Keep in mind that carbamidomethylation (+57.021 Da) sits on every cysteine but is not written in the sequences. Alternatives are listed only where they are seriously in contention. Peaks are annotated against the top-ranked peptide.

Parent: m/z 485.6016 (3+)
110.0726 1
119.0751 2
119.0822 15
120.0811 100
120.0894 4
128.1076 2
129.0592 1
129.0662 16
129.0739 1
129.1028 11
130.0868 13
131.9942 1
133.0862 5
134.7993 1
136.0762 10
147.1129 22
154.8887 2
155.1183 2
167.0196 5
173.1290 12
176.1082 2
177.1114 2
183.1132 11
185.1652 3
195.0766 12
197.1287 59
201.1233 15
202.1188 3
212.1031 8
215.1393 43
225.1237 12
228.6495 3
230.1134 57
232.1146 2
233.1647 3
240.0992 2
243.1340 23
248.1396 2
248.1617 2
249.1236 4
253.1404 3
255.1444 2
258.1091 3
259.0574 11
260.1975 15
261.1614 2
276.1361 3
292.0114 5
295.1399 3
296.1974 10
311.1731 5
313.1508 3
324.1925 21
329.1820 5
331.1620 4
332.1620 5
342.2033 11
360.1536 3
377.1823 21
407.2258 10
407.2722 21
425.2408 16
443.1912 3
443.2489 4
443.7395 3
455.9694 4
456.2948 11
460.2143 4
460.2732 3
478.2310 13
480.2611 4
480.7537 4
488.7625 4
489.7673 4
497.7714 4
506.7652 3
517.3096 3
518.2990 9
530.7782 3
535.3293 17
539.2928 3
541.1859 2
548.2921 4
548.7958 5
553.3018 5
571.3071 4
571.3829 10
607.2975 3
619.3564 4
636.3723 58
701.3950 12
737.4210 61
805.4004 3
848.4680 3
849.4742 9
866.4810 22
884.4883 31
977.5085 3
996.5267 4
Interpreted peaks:
147.1129  y1
260.1975  y2
535.3293  y4
636.3723  y5
737.4210  y6
884.4883  y7
243.1340  b2
342.2033  b3
443.2489  b4
571.3071  b5
129.1028  y1-H2O
130.0868  y1-NH3
518.2990  y4-NH3
866.4810  y7-H2O
497.7714  y8-H2O++
548.2921  y9-H2O++
225.1237  b2-H2O
324.1925  b3-H2O
425.2408  b4-H2O
553.3018  b5-H2O
215.1393  a2
173.1290  int VT-CO
183.1132  int VT-H2O
201.1233  int VT
202.1188  int TQ-CO
212.1031  int TQ-H2O
230.1134  int TQ
233.1647  int FL-CO
248.1396  int QF-CO
249.1236  int FT
261.1614  int FL
276.1361  int QF
311.1731  int VTQ-H2O
313.1508  int TTQ-H2O
329.1820  int VTQ
331.1620  int TTQ
377.1823  int TQF
478.2310  int TQFT
120.0811  imm F
548.7958  y9-H2O++ iso1
Peptide: EIVTQFTTQFLK
P(correct): 99%
Mods: none
Bond coverage: 9 of 11
Precursor neutral mass: 1453.783 Da
Stretches of unproven order: E1-I2, Q9-F10

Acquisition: Taxonomy: Homo sapiens. Digestion: trypsin. Ions fragmented via HCD.